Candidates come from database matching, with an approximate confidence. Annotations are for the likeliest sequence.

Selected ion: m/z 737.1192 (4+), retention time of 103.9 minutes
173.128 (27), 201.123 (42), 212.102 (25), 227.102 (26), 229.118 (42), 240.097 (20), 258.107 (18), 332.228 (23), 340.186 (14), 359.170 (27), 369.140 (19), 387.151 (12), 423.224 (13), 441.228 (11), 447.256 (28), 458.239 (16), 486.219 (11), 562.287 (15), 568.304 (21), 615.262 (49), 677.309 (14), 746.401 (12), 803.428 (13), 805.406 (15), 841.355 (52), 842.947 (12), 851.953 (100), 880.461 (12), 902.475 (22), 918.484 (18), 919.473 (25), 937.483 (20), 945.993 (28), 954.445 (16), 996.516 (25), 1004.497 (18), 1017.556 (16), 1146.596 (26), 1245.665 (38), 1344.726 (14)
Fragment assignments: y3 at 332.228, y4 at 447.256, y5 at 562.287, y6 at 677.309, y7 at 805.406, y8 at 918.484, y9 at 1017.556, y10 at 1146.596, y11 at 1245.665, y12 at 1344.726, y13(2+) at 746.401, y14(2+) at 803.428, y15(2+) at 851.953, y15(3+) at 568.304, y16(2+) at 902.475, y17(2+) at 945.993, y18(2+) at 996.516, b2 at 229.118, b4 at 486.219, b5 at 615.262, b7 at 841.355, b8 at 954.445, y15-18(2+) at 842.947, y17-17(2+) at 937.483, a2 at 201.123, PN internal at 212.102, EP internal at 227.102, EQ-18 internal at 240.097, EQ internal at 258.107, PEL internal at 340.186, PNF internal at 359.170, EEQ-18 internal at 369.140, EEQ internal at 387.151, PNFV internal at 458.239
Match: VEEQEPELTSTPNFVVEVIKN[Deamidated]DDGKK
Posterior probability: 0.98
Formula: C128H205N31O48; Theoretical neutral mass: 2944.4553 Da; Precursor mass error: -2.6 ppm; Protein's organism: Homo sapiens; Precursor neutral mass: 2944.448 Da

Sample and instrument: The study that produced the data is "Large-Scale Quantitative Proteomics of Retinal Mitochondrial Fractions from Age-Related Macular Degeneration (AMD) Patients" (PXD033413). Organism: Homo sapiens. Recorded for this sample: material: retinal pigment epithelium, organelle-enriched fraction; clinical group: early AMD (Minnesota Grading System stage 2). The peptides result from digestion with trypsin. Acquisition was done on Orbitrap Fusion Lumos.